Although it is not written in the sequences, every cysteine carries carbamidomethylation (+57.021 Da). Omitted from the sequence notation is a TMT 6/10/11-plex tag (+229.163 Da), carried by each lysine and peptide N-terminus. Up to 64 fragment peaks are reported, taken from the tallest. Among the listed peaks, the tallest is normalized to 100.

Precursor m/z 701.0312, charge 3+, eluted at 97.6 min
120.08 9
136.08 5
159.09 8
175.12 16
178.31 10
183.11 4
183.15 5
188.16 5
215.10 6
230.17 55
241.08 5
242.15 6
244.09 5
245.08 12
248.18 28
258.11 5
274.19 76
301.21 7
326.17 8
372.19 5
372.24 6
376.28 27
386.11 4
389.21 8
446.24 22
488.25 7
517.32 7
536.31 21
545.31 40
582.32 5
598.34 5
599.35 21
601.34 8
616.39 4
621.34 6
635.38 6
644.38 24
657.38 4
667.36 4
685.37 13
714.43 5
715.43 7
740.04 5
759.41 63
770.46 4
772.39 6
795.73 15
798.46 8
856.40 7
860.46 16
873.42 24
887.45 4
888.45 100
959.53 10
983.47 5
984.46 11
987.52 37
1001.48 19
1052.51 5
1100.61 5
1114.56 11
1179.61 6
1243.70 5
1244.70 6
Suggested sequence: SEVVDEVIQNCPIDVR (prob. 0.99)
Molecular formula: C86[13C]4H150N23[15N]O31S
Calculated monoisotopic mass: 2100.0724 Da
Share of listed intensity explained: 69%
Protein match: Actin-related protein 3 (Actr3, Q99JY9)
Location: 297-312
Taxon: Mus musculus
Observed mass: 2100.072 Da
Cleavage: one end was not made by the enzyme
Residues whose order the peaks leave open: S1-E2, N10-C11, P12-I13
Assignments:
175.12 → y1
215.10 → VD internal
230.17 → whole tag
242.15 → IQ internal
245.08 → DE internal
274.19 → y2
326.17 → PID internal
372.19 → y3-NH3
389.21 → y3
446.24 → b2
517.32 → a3
545.31 → b3
582.32 → y5-NH3
599.35 → y5
616.39 → a4
644.38 → b4
759.41 → b5
856.40 → y7-NH3
860.46 → a6
873.42 → y7
888.45 → b6
959.53 → a7
983.47 → y8-H2O
984.46 → y8-NH3
987.52 → b7
1001.48 → y8
1100.61 → b8
1114.56 → y9

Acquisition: The sample material stems from Mus musculus. Conditions of this sample: material: jejunal tissue. Proteolysis: trypsin. The mass spectrometer used was Orbitrap Fusion Lumos, with HCD as the fragmentation method.